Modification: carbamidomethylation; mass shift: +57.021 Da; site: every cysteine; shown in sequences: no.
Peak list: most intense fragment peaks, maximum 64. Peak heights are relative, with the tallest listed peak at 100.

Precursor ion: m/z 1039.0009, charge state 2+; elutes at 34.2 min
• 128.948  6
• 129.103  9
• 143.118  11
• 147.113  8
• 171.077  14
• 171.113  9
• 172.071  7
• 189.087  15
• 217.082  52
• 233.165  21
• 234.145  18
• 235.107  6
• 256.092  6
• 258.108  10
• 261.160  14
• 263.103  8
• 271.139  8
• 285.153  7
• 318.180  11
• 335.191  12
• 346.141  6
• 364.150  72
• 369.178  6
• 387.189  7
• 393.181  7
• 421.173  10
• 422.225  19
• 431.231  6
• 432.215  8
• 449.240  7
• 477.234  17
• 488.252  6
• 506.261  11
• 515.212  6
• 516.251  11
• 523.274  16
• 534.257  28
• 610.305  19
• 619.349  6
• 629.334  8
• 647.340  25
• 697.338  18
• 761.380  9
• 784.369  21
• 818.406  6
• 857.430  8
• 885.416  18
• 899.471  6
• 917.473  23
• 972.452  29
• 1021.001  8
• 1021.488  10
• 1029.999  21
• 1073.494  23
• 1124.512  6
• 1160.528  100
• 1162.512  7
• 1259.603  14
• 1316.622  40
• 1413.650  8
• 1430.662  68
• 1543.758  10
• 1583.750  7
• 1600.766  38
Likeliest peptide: TDFIGINGVSTSTSSSTSTSK [near certain, 99%]
Modified residues: none
Calculated monoisotopic mass: 2075.9859 Da
Error: +0.7 ppm
Share of listed intensity explained: 87%
Protein's organism: Dictyostelium discoideum
Measured neutral mass: 2075.987 Da
Ions assigned: 129.103 y1-H2O, 143.118 internal-IG-CO, 147.113 y1, 171.113 internal-IG, 172.071 internal-NG, 189.087 a2, 217.082 b2, 233.165 internal-FI-CO, 234.145 y2, 235.107 internal-DF-CO, 261.160 internal-FI, 263.103 internal-DF, 271.139 internal-NGV, 318.180 internal-FIG, 335.191 y3, 346.141 b3-H2O, 364.150 b3, 422.225 y4, 449.240 a4, 477.234 b4, 506.261 a5, 516.251 b5-H2O, 523.274 y5, 534.257 b5, 610.305 y6, 619.349 a6, 629.334 b6-H2O, 647.340 b6, 697.338 y7, 761.380 b7, 784.369 y8, 818.406 b8, 857.430 y18^2+, 885.416 y9, 899.471 b9-H2O, 917.473 b9, 972.452 y10, 1029.999 parent-H2O^2+, 1073.494 y11, 1160.528 y12, 1259.603 y13, 1316.622 y14, 1430.662 y15, 1543.758 y16, 1583.750 y17-NH3, 1600.766 y17

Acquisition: Source species: Dictyostelium discoideum. Experimental condition: strain: AX3; genotype: wild type; treatment: immunoprecipitation with anti-O-Ser-fucose antibody; extract: anti-FOS immunoprecipitate. The protease used was trypsin. Run on Q Exactive Plus, fragmented with HCD.